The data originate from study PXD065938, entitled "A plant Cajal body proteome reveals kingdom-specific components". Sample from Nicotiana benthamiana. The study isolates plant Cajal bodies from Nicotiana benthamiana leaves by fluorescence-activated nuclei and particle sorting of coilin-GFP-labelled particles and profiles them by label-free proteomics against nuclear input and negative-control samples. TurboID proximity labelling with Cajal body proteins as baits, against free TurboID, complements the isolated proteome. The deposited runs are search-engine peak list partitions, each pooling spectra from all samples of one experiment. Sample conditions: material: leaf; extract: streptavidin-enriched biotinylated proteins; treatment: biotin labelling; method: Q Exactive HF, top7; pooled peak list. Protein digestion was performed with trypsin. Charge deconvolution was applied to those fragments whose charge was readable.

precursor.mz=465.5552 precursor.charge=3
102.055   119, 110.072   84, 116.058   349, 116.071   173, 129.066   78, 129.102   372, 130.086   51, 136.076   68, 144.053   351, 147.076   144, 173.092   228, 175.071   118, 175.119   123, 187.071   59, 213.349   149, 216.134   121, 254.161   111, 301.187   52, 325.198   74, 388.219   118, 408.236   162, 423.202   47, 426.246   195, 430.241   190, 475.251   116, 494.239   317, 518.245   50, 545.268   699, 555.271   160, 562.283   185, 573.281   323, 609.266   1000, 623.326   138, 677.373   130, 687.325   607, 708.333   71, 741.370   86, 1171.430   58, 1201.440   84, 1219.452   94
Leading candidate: RPATM(+15.99)NVDAM(+15.99)TR
Certainty: 0.99
Chemical formula: C54H95N19O20S2 | Monoisotopic mass: 1393.6442 Da | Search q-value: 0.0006 | Measured neutral mass: 1393.644 Da | Residues the ladder does not order: R1-P2, M10-T11
Matched peaks:
102.055   119 none, 110.072   84 none, 116.058   349 none, 116.071   173 none, 129.066   78 none, 129.102   372 none, 130.086   51 none, 136.076   68 none, 144.053   351 none, 147.076   144 none, 173.092   228 int AT, 175.071   118 none, 175.119   123 y1, 187.071   59 int DA, 213.349   149 none, 216.134   121 none, 254.161   111 b2, 301.187   52 none, 325.198   74 b3, 388.219   118 none, 408.236   162 b4-H2O, 423.202   47 y3, 426.246   195 b4, 430.241   190 y4-CH4SO, 475.251   116 none, 494.239   317 y4, 518.245   50 none, 545.268   699 y5-CH4SO, 555.271   160 b5-H2O, 562.283   185 none, 573.281   323 b5, 609.266   1000 y5, 623.326   138 b6-CH4SO, 677.373   130 none, 687.325   607 b6, 708.333   71 y6, 741.370   86 none, 1171.430   58 none, 1201.440   84 none, 1219.452   94 none